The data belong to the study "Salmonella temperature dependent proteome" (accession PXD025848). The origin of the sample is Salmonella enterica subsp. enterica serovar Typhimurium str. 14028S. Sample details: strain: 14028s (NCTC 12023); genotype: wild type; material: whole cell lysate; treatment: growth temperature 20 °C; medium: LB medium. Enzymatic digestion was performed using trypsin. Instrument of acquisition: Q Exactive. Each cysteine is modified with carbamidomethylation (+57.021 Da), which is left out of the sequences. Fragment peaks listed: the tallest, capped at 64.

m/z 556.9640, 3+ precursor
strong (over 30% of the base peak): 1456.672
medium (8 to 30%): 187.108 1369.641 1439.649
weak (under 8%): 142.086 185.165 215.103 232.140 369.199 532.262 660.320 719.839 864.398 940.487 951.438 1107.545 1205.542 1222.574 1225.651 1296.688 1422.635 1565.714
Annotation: y9+ = 940.487, y12+ = 1225.651, y13+ = 1296.688, a2+ = 185.165
Suggested sequence: VLCATALGHTVAEAQK (60%)
Probably mixed in: DVSFDRSGFQYHGR (3+), giving b2+ = 215.103, y2+ = 232.140, y3+ = 369.199, y4+ = 532.262, y5+ = 660.320, y8+ = 951.438, y9+ = 1107.545, y10+ = 1222.574, y11+ = 1369.641, y12+ = 1456.672